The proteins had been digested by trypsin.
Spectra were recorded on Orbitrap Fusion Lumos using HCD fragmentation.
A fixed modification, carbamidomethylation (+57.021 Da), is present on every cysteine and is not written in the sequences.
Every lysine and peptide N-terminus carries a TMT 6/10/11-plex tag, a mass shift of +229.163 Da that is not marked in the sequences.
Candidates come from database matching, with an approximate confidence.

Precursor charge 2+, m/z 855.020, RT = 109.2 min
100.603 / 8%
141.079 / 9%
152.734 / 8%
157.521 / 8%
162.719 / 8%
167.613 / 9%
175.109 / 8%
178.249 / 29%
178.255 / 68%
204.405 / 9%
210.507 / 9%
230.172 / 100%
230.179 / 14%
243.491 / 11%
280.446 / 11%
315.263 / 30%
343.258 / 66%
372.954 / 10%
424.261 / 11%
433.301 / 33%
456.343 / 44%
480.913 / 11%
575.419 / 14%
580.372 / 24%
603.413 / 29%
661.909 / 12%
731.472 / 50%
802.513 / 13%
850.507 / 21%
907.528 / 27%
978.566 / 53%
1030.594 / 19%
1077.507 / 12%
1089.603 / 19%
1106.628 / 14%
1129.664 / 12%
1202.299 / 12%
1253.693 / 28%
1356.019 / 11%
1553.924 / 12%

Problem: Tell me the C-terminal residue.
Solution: It is lysine (K).

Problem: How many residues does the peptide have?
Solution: Its length is 13 residues.

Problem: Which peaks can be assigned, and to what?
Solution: 433.30 is y2, 580.37 is y3, 850.51 is y7, 907.53 is y8, 978.57 is y9, 1106.63 is y10, 1253.69 is y11, 343.26 is b1, 456.34 is b2, 603.41 is b3, 731.47 is b4, 802.51 is b5, 1030.59 is b9, 1129.66 is b10, 1089.60 is y10-NH3, 315.26 is a1, 575.42 is a3, 230.17 is intact tag

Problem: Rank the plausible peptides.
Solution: {"LLFQAGGGGVFGK": "99%"}

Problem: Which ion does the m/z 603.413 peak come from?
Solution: m/z: 603.413 | Ion: b3 | Description: the first 3 residues (LLF), charge 1+